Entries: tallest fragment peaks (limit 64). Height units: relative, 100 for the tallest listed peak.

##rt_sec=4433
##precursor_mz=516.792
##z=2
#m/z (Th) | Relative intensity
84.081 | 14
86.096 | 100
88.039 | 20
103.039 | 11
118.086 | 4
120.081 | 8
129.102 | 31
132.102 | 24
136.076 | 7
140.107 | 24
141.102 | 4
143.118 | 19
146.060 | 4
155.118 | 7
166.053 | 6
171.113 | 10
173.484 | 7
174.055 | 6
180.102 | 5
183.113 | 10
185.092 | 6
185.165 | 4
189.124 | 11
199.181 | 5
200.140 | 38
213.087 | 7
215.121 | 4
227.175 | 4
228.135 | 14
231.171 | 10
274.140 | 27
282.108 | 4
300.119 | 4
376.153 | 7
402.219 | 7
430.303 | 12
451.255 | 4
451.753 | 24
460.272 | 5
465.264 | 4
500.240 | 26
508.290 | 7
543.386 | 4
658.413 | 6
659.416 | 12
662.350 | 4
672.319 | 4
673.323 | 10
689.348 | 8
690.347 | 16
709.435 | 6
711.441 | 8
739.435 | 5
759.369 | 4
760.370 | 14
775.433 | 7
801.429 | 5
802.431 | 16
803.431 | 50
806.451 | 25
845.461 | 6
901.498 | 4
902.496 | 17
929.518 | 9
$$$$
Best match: NLM(+15.99)DIKIGL
Confidence in the match: likely, 75%
Other candidates: NIM(+15.99)DIKIGL [long shot, 20%]
Observed mass: 1031.569 Da
Assignments under the best match:
  84.081 immonium K-NH3
  86.096 immonium L/I
  88.039 immonium D
  132.102 y1
  171.113 y2-H2O
  189.124 y2
  200.140 a2
  228.135 b2
  376.153 internal LM(+15.99)D
  430.303 y4
  451.255 y8-NH3++
  543.386 y5
  658.413 y6

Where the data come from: The sample was prepared from Homo sapiens. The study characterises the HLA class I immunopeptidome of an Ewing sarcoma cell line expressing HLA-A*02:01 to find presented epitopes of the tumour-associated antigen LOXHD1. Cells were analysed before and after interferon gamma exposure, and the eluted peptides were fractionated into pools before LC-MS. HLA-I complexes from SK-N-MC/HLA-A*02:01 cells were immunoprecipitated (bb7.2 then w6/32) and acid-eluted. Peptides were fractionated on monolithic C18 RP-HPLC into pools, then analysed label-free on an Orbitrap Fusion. The sample: run type: fraction series; strain: SK-N-MC expressing HLA-A*02:01; material: cells; health: Ewing sarcoma; treatment: interferon gamma; dose: 100 IU/mL; time: 24 h; extract: HLA class I peptides (bb7.2 immunoprecipitation); fraction: 2. The samples were not digested with a protease. The fragmentation method was HCD, and the measurements were made on Orbitrap Fusion.